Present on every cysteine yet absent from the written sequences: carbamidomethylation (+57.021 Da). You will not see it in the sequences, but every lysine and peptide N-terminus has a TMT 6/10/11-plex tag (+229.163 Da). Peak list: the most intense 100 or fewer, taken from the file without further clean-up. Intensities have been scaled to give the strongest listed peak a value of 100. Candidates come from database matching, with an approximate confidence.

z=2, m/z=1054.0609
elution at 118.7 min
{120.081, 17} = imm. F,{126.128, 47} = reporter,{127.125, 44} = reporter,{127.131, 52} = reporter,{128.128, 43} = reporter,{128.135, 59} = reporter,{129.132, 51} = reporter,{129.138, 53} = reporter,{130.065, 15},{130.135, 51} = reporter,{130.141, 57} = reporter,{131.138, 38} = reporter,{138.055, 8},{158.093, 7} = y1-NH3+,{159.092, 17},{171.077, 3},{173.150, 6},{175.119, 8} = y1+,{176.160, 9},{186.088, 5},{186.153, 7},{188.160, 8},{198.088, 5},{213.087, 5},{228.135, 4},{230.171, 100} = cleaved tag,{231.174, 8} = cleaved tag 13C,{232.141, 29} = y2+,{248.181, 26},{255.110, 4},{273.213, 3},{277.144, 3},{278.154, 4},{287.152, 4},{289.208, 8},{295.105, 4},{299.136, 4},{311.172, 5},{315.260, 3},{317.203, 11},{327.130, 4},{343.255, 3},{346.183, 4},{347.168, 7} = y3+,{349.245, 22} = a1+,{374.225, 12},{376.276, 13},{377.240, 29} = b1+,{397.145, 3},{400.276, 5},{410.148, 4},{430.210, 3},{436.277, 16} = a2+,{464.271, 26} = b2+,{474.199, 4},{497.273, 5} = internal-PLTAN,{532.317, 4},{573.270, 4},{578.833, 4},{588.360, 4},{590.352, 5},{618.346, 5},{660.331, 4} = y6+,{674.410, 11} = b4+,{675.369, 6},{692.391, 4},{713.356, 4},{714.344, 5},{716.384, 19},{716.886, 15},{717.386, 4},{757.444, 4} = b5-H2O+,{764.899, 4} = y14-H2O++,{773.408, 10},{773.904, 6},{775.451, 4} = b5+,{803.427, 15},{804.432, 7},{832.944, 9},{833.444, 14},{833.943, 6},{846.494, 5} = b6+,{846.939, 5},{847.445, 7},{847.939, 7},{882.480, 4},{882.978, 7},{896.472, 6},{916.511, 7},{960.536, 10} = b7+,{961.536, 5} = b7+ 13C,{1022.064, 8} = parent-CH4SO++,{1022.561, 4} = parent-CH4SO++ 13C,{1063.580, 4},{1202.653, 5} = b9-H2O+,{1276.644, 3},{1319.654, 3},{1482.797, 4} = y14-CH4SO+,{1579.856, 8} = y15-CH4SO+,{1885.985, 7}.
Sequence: FSPLTANLM[Oxidation]NLLAEN[Deamidated]GR
Probability: 98%
Elemental formula: C89[13C]4H152N23[15N]O29S | Monoisotopic mass: 2106.0982 Da | Matched intensity: 66% | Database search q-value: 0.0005 | Source protein: ATP synthase peripheral stalk subunit OSCP, mitochondrial (Atp5po, Q9DB20) | Taxon: Mus musculus

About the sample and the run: The sample is from Mus musculus. Sample conditions: material: spinal cord, Triton X-100 insoluble fraction; extract: 0.5% Triton X-100 insoluble fraction. Protease: trypsin. Run on Orbitrap Fusion Lumos.